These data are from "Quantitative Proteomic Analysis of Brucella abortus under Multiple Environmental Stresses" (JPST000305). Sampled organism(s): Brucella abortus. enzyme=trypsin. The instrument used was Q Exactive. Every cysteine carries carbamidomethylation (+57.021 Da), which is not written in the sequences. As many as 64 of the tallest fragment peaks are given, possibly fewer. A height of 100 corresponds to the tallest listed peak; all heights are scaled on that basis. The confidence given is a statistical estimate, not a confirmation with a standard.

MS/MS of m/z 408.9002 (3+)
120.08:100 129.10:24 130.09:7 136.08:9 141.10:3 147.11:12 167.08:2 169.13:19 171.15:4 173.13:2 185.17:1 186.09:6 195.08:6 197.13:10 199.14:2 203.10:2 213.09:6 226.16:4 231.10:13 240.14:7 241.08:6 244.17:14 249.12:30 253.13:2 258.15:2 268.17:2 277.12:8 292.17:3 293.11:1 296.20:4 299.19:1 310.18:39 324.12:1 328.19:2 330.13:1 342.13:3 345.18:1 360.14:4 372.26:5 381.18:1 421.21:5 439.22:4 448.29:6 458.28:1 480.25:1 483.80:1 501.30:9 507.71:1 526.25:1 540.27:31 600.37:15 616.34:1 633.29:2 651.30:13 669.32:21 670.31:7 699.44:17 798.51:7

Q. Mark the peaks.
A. 147.11 -> y1; 244.17 -> y2; 372.26 -> y3; 501.30 -> y4; 600.37 -> y5; 699.44 -> y6; 798.51 -> y7; 448.29 -> y8^2; 299.19 -> y8^3; 483.80 -> y9^2; 330.13 -> b3; 526.25 -> b5; 129.10 -> y1-H2O; 130.09 -> y1-NH3; 226.16 -> y2-H2O; 241.08 -> b2-H2O; 231.10 -> a2; 268.17 -> internal APV; 296.20 -> internal PVV; 310.18 -> internal VVE-H2O; 328.19 -> internal VVE

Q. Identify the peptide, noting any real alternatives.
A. EEAPVVVEKPK [0.99]